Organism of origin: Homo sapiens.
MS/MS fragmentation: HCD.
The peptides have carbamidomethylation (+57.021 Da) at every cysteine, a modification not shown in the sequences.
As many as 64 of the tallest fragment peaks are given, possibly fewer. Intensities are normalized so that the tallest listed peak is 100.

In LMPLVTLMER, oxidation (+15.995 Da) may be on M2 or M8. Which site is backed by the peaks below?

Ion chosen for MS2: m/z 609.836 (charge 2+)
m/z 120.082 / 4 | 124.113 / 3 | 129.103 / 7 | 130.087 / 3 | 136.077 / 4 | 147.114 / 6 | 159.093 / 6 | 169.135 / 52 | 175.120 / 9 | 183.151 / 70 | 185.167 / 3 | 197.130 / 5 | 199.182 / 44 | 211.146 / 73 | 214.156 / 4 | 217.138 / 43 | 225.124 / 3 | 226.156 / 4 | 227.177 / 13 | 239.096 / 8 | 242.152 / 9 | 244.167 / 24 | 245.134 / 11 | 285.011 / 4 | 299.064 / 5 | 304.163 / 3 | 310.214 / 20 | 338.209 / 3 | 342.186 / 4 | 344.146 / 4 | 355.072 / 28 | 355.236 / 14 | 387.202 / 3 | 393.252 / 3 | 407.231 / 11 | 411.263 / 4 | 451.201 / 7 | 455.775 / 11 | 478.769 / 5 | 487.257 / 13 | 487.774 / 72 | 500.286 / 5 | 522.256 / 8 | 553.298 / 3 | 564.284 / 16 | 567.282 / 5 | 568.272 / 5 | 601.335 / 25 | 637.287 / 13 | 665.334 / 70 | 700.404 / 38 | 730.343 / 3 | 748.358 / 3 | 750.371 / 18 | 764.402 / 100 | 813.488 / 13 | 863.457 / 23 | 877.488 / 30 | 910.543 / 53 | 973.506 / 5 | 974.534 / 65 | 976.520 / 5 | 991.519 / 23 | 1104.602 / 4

The modification must be on M8, not on M2, to fit y8^2+ at 487.774, y5 at 665.334 and y6 at 764.402. The modification is assigned to M8: LMPLVTLM(ox)ER.

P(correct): 99%
Fragment ions: 175.120 y1 | 304.163 y2 | 451.201 y3 | 564.284 y4 | 665.334 y5 | 764.402 y6 | 877.488 y7 | 974.534 y8 | 487.774 y8^2+ | 553.298 y9^2+ | 245.134 b2 | 342.186 b3 | 387.202 y3-64 | 500.286 y4-64 | 601.335 y5-64 | 700.404 y6-64 | 813.488 y7-64 | 910.543 y8-64 | 455.775 y8-64^2+ | 478.769 y8-18^2+ | 217.138 a2 | 310.214 internal PLV | 411.263 internal PLVT